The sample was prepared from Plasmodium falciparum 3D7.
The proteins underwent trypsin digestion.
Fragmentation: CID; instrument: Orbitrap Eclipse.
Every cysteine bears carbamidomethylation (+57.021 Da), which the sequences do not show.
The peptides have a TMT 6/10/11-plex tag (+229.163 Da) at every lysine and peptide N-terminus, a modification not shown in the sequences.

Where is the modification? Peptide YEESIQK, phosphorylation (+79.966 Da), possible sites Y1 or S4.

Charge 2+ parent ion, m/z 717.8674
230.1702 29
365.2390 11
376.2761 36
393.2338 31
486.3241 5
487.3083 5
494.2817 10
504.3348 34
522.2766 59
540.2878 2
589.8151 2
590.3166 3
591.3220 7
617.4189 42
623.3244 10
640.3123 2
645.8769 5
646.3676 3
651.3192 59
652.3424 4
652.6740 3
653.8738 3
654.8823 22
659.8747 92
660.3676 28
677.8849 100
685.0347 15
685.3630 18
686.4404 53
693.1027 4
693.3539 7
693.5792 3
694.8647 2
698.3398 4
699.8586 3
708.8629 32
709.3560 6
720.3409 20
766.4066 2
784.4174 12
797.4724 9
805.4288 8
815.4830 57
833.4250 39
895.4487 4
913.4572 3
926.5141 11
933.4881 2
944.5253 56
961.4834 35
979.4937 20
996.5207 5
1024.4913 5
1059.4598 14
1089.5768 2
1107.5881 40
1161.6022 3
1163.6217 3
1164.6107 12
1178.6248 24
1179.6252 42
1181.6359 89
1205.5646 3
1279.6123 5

site: S4 | peptide: YEES[Phospho]IQK. On the basis of b1 at 393.2338, b2 at 522.2766 and b3 at 651.3192, the site that fits is S4, not Y1.

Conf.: 0.99
Fragment assignments:
ion	m/z
b3	651.3192
b2	522.2766
y5-H3PO4	815.4830
y6-H3PO4	944.5253
y4-H3PO4	686.4404
y3	617.4189
b5-H3PO4	833.4250
y1	376.2761
b6-H3PO4	961.4834
y2	504.3348
precursor-H2O++	708.8629
b1	393.2338
whole tag	230.1702
b4-H3PO4	720.3409
b6	1059.4598
y4	784.4174
a1	365.2390
a2	494.2817
a3	623.3244
precursor-NH3++	709.3560
y2-NH3	487.3083
y6-H2O	1024.4913
y2-H2O	486.3241
y5-H2O	895.4487
y5	913.4572
y4-H2O	766.4066